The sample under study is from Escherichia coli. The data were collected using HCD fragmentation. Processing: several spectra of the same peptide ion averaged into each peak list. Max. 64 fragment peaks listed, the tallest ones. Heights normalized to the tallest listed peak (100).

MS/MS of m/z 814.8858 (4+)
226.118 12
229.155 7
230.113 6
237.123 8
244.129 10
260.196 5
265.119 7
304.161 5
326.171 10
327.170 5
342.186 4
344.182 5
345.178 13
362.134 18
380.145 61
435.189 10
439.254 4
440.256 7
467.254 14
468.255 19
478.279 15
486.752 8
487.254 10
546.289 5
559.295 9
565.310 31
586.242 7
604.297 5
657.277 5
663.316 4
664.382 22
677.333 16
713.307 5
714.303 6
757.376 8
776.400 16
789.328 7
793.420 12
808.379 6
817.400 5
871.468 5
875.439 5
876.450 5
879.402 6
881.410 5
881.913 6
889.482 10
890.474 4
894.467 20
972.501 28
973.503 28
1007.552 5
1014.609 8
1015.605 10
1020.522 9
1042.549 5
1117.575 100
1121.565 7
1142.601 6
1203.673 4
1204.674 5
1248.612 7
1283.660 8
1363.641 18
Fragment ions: 565.310 y(5) | 664.382 y(6) | 894.467 y(8) | 776.400 y(7)-NH3 | 478.279 y(4) | 793.420 y(7) | 714.303 b(8) | 1007.552 y(9) | 876.450 y(8)-H2O | 1204.674 y(11) M+1 | 1203.673 y(11)
Best candidate: DGEQVAGGETVANW(+58.01)DPHTMPVITEVSGFVR
Posterior probability: 90%
Modifications: carboxymethylation on W14
Chemical formula: C141H214N38O49S
Share of listed intensity explained: 19%
Protein match: DNA-directed RNA polymerase subunit beta' (rpoC, P0A8T7)
Taxon: Escherichia coli
Residues whose order the peaks leave open: D1-G8, E9-M19, P20-V21, G27-R30